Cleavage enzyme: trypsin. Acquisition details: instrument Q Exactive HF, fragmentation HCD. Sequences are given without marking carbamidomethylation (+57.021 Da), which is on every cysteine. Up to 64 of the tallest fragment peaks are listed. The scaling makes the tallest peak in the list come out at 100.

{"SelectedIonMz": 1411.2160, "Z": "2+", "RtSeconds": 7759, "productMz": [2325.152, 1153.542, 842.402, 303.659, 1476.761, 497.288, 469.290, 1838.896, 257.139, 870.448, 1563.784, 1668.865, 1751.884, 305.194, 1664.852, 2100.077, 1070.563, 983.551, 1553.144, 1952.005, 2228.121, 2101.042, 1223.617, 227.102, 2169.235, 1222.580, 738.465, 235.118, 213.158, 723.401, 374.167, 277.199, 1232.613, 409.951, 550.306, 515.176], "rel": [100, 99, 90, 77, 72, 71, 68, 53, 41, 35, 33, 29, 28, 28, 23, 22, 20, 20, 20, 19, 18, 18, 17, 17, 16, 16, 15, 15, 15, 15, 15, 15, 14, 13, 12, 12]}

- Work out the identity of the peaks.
  y4+ at 550.306, y6+ +YE at 842.402, y9+ +PVD at 1153.542, y12+ +PLL at 1476.761, y13+ +S at 1563.784, y14+ +T at 1664.852, y15+ +S at 1751.884, y16+ +S at 1838.896, y17+ +L at 1952.005, y19+ +EF at 2228.121, y20+ +P at 2325.152, b2+ +VI at 213.158, b4+ +FH at 497.288, b7+ +PEF at 870.448, b8+ +L at 983.551, b9+ +S at 1070.563, a4+ at 469.290, int PE at 227.102, int HP at 235.118, int PEF at 374.167

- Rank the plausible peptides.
  * VIFHPEFLSSTSPLLPVDYEEFVR: 99%

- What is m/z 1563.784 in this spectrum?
  The peak at m/z 1563.784 comes from y13+, that is, the last 13 residues (SPLLPVDYEEFVR), charge 1+.

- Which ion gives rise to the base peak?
  The peak at m/z 2325.152 is the ion y20+, which here means the last 20 residues (PEFLSSTSPLLPVDYEEFVR), charge 1+.

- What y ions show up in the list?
  y4, y6, y9, y12, y13, y14, y15, y16, y17, y19 and y20.

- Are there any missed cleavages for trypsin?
  No site was missed.